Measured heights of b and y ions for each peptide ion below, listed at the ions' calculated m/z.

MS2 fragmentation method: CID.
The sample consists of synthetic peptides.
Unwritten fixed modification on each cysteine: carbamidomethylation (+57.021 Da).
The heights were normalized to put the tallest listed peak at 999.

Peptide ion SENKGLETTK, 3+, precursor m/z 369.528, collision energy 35
147.113 18 y1
175.108 20 y3++
217.082 144 b2
230.114 13 b4++
239.629 13 y4++
248.160 12 y2
258.624 3 b5++
296.171 16 y5++
315.166 28 b6++
324.682 14 y6++
349.208 93 y3
379.688 15 b7++
388.729 17 y7++
430.211 7 b8++
445.751 999 y8++
459.220 12 b4
478.251 122 y4
480.735 12 b9++
510.272 116 y9++
516.241 16 b5
591.335 9 y5
629.325 21 b6
648.356 30 y6
758.368 4 b7
776.451 1 y7
859.416 1 b8

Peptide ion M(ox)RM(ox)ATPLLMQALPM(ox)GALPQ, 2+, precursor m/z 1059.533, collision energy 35
304.144 2 b2
357.213 36 y3
428.250 3 y4
451.179 14 b3
485.272 12 y5
522.216 13 b4
539.266 6 b9++
603.296 4 b10++
623.264 116 b5
632.307 7 y6
638.814 18 b11++
695.356 10 b12++
720.317 6 b6
729.360 680 y7
817.400 21 b14++
833.401 76 b7
842.444 99 y8
881.430 234 b16++
913.481 75 y9
937.972 573 b17++
946.485 114 b8
986.015 219 y18++
986.498 219 b18++
1041.540 165 y10
1077.525 112 b9
1172.580 66 y11
1205.584 95 b10
1276.621 160 b11
1285.664 43 y12
1389.705 999 b12
1398.748 2 y13
1486.758 10 b13
1495.801 123 y14
1596.849 14 y15
1633.793 28 b14
1667.886 11 y16
1690.815 6 b15
1761.852 74 b16
1814.921 9 y17
1874.936 392 b17
1971.022 3 y18
1971.989 5 b18

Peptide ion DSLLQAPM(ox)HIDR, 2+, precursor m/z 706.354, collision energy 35
203.066 4 b2
290.146 43 y2
316.150 179 b3
392.692 17 y6++
403.230 34 y3
428.211 35 y7++
429.234 153 b4
492.240 32 y8++
505.242 1 b9++
540.289 110 y4
548.782 209 y9++
557.293 71 b5
605.324 89 y10++
619.298 5 b11++
628.330 202 b6
648.840 286 y11++
687.324 33 y5
725.383 3 b7
784.377 999 y6
855.414 767 y7
872.418 21 b8
983.473 477 y8
1009.477 40 b9
1096.557 92 y9
1122.561 92 b10
1209.641 1 y10
1237.588 86 b11

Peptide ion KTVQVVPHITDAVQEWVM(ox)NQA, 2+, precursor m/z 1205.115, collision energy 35
457.277 45 b4
479.192 120 y4
552.332 19 b10++
556.345 88 b5
578.260 65 y5
645.364 35 b12++
655.414 765 b6
752.466 43 b7
764.340 110 y6
823.449 66 b15++
829.386 30 y14++
889.525 172 b8
893.382 60 y7
916.489 132 b16++
927.446 38 y16++
966.023 311 b17++
1002.609 444 b9
1021.441 152 y8
1039.541 262 b18++
1041.010 55 y18++
1090.544 71 y19++
1096.562 304 b19++
1103.657 254 b10
1120.509 79 y9
1160.591 999 b20++
1191.546 61 y10

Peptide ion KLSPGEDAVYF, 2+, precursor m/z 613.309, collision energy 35
242.150 28 b5++
242.186 28 b2
329.150 584 y2
329.218 584 b3
399.703 5 b8++
426.271 10 b4
428.218 18 y3
449.237 46 b9++
483.293 31 b5
499.255 19 y4
530.769 466 b10++
727.362 82 b7
743.325 8 y6
798.399 53 b8
800.346 13 y7
897.399 999 y8
897.468 999 b9
984.431 46 y9
1060.531 247 b10
1097.515 197 y10

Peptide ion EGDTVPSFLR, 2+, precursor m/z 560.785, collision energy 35
175.119 3 y1
187.071 2 b2
288.203 16 y2
302.098 17 b3
310.182 2 y5++
359.716 2 y6++
403.146 15 b4
435.271 7 y3
496.264 2 y9++
502.214 220 b5
522.303 13 y4
599.267 2 b6
619.356 999 y5
686.299 1 b7
718.425 35 y6
819.472 21 y7
833.368 3 b8
934.499 7 y8
946.452 4 b9

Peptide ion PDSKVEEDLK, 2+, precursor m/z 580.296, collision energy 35
213.087 132 b2
260.197 638 y2
264.145 1 b5++
300.119 57 b3
317.158 6 y5++
375.224 87 y3
393.187 5 b7++
428.214 92 b4
430.740 15 y7++
450.701 20 b8++
474.256 949 y8++
504.266 109 y4
507.243 21 b9++
527.282 92 b5
531.769 112 y9++
633.309 230 y5
656.325 78 b6
732.377 445 y6
785.368 106 b7
860.472 80 y7
900.395 999 b8
947.504 397 y8
1013.479 151 b9
1062.531 57 y9

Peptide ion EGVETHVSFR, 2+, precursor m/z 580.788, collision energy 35
175.119 51 y1
187.071 47 b2
286.140 69 b3
322.187 130 y2
323.177 116 y5++
373.701 268 y6++
409.219 999 y3
415.182 69 b4
420.198 23 b8++
438.222 217 y7++
487.756 287 y8++
493.733 1 b9++
508.288 587 y4
516.230 680 b5
516.267 680 y9++
645.347 718 y5
653.289 171 b6
746.394 721 y6
752.357 375 b7
839.389 78 b8
875.437 522 y7
974.505 33 y8
986.458 48 b9
1031.527 4 y9

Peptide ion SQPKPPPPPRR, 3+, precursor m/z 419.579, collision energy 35
166.114 1 y2++
175.119 28 y1
214.640 4 y3++
216.098 178 b2
221.126 1 b4++
263.166 9 y4++
269.653 9 b5++
311.693 93 y5++
313.151 5 b3
331.220 8 y2
360.219 61 y6++
408.746 999 y7++
428.273 46 y3
441.246 5 b4
463.758 5 b9++
472.793 32 y8++
521.319 855 y9++
525.326 46 y4
538.298 4 b5
541.809 50 b10++
585.349 22 y10++
622.378 30 y5
635.351 2 b6
719.431 13 y6
732.404 1 b7
816.484 13 y7
829.457 2 b8

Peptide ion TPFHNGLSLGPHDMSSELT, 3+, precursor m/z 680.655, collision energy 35
199.108 2 b2
233.150 11 y2
242.121 1 b4++
299.143 1 b5++
346.176 3 b3
362.192 1 y3
384.195 2 b7++
427.711 2 b8++
449.224 2 y4
460.195 3 y8++
483.235 8 b4
484.253 6 b9++
508.721 2 y9++
512.764 6 b10++
536.256 1 y5
537.232 3 y10++
593.774 15 y11++
597.278 76 b5
629.820 7 b12++
637.290 6 y12++
654.299 11 b6
667.297 4 y6
687.333 5 b13++
693.832 1 y13++
722.343 2 y14++
752.854 20 b14++
767.383 5 b7
782.324 4 y7
796.370 29 b15++
839.886 33 b16++
847.894 1 y16++
854.416 6 b8
904.407 999 b17++
919.383 1 y8
921.428 1 y17++
960.949 643 b18++
967.500 5 b9
969.954 5 y18++
1016.435 4 y9
1024.521 7 b10
1073.457 2 y10
1121.574 1 b11
1186.541 1 y11
1258.633 1 b12
1273.573 1 y12
1373.660 1 b13
1504.700 1 b14

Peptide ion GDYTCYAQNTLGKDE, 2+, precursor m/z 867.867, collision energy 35
263.087 77 y2
336.119 44 b3
391.182 233 y3
437.167 184 b4
448.204 999 y4
488.241 26 y9++
561.288 390 y5
597.197 159 b5
649.788 146 y11++
662.336 428 y6
700.312 309 y12++
736.827 80 b13++
760.261 416 b6
776.378 793 y7
781.843 417 y13++
794.341 881 b14++
831.298 494 b7
839.357 63 y14++
904.437 455 y8
959.356 462 b8
975.474 744 y9
1073.399 279 b9
1138.537 629 y10
1174.447 354 b10
1287.531 819 b11
1298.568 504 y11
1344.552 268 b12
1399.616 152 y12
1472.647 253 b13
1562.679 2 y13
1587.674 18 b14

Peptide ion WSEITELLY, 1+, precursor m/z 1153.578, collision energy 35
403.161 11 b3
408.249 2 y3
516.245 40 b4
537.292 6 y4
617.293 19 b5
638.340 25 y5
746.336 124 b6
751.424 14 y6
859.420 533 b7
880.466 8 y7
967.498 1 y8
972.504 999 b8

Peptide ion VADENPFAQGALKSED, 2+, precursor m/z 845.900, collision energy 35
263.087 8 y2
286.140 39 b3
350.119 127 y3
415.182 67 b4
424.211 3 y8++
478.214 483 y4
529.225 227 b5
533.264 2 y10++
581.791 32 y11++
591.298 282 y5
626.278 25 b6
638.812 29 y12++
662.336 104 y6
671.344 42 b13++
703.333 90 y13++
714.859 111 b14++
719.357 638 y7
760.847 269 y14++
773.346 116 b7
779.381 674 b15++
796.365 100 y15++
847.416 1 y8
918.453 332 y9
972.442 355 b9
1029.464 110 b10
1065.521 92 y10
1100.501 261 b11
1162.574 999 y11
1213.585 629 b12
1276.617 241 y12
1341.680 323 b13
1405.659 37 y13
1428.712 78 b14
1520.686 47 y14
1557.754 2 b15

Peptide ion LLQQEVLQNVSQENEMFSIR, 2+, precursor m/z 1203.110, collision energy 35
355.234 6 b3
375.235 143 y3
483.293 17 b4
522.303 180 y4
612.335 38 b5
620.785 5 y10++
653.344 203 y5
670.319 5 y11++
711.404 136 b6
727.341 7 y12++
782.387 130 y6
791.370 7 y13++
824.488 141 b7
847.912 8 y14++
896.429 333 y7
897.446 155 y15++
952.546 176 b8
1025.472 397 y8
1066.589 111 b9
1090.026 252 y18++
1146.568 5 y19++
1153.531 235 y9
1165.658 638 b10
1240.563 999 y10
1252.690 82 b11
1339.631 214 y11
1380.748 88 b12
1453.674 492 y12
1509.791 130 b13
1581.733 257 y13
1623.834 48 b14
1694.817 241 y14
1752.876 92 b15
1793.885 68 y15
1883.917 67 b16
1922.928 31 y16